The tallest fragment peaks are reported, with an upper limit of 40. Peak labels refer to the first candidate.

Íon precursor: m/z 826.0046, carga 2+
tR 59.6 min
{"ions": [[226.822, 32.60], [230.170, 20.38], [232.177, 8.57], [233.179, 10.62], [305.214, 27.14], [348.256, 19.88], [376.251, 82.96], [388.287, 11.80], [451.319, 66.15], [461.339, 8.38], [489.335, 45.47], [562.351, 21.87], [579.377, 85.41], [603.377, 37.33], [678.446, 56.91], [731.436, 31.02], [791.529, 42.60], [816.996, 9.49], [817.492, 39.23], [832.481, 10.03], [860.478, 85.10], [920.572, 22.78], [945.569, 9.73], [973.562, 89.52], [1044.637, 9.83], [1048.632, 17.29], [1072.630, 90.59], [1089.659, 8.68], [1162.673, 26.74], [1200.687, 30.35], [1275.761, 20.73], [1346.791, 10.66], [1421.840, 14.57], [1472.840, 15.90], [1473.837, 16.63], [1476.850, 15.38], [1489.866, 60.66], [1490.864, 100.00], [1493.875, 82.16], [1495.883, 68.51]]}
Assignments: y1 at 451.319, y2 at 579.377, y3 at 678.446, y4 at 791.529, y5 at 920.572, y6 at 1048.632, y7 at 1162.673, y8 at 1275.761, b1 at 376.251, b2 at 489.335, b3 at 603.377, b4 at 731.436, b5 at 860.478, b6 at 973.562, b7 at 1072.630, b8 at 1200.687, y2-17 at 562.351, a1 at 348.256, a2 at 461.339, a5 at 832.481, a6 at 945.569, a7 at 1044.637, parent-18(2+) at 816.996, parent-17(2+) at 817.492, whole tag at 305.214
Hits:
- [+304.2071]-ALNQELVQK[+304.2071] 99%
Modifications: a TMTpro tag on the N-terminus and a TMTpro tag on K9
Formula: C61[13C]14H129N15[15N]4O21
Calculated mass: 1649.9962 Da
Share of listed intensity explained: 67%

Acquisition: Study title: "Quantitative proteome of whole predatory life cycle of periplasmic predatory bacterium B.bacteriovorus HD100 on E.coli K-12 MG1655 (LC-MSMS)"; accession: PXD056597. This one is from Bdellovibrio bacteriovorus HD100. The sample: strain: HD100 and K-12 MG1655; material: cell pellet; genotype: wild type; medium: Ca/HEPES buffer. The peptides come from proteins digested with trypsin. The instrument used was Orbitrap Fusion Lumos.